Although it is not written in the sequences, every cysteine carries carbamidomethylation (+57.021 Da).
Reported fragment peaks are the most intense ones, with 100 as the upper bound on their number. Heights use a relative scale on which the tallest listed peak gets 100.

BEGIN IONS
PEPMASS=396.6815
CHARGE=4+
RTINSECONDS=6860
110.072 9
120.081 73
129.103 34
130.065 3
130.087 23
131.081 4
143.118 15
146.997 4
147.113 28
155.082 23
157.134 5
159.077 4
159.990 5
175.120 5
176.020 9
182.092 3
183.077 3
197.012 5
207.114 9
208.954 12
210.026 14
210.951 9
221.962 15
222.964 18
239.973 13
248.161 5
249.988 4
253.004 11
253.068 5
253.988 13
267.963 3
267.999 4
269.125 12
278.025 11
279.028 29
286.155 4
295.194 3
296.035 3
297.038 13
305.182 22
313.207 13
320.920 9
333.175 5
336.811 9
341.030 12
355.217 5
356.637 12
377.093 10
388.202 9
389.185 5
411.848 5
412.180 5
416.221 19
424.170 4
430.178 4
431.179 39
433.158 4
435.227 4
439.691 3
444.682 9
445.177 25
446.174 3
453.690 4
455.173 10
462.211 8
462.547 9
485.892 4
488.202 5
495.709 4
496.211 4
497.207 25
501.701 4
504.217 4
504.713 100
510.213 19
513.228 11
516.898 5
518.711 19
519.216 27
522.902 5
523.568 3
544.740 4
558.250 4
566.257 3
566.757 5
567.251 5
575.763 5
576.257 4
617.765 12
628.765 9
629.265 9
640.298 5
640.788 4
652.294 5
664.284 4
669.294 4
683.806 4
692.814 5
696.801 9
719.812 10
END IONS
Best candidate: QASFISSFFPEGTK + a calcium ion in place of two protons (+37.947 Da) (site open)
Confidence: 40%
Other possibilities: none of these - 60%
Observed mass: 1582.697 Da
Peak labels: y1 at 147.113 | y2 at 248.161 | y3 at 305.182 | y9++ at 519.216 | y10++ at 575.763 | y12++ at 692.814 | y1-H2O at 129.103 | y1-NH3 at 130.087 | y9-H2O++ at 510.213 | y10-H2O++ at 566.757 | y10-NH3++ at 567.251 | y12-H2O++ at 683.806 | y13-NH3++ at 719.812 | b2-H2O at 182.092 | b2-NH3 at 183.077 | b3-H2O at 269.125 | internal-SFIS at 435.227 | imm(F) at 120.081

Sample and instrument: enzyme=trypsin. The mass spectrometer used for acquisition was Q Exactive.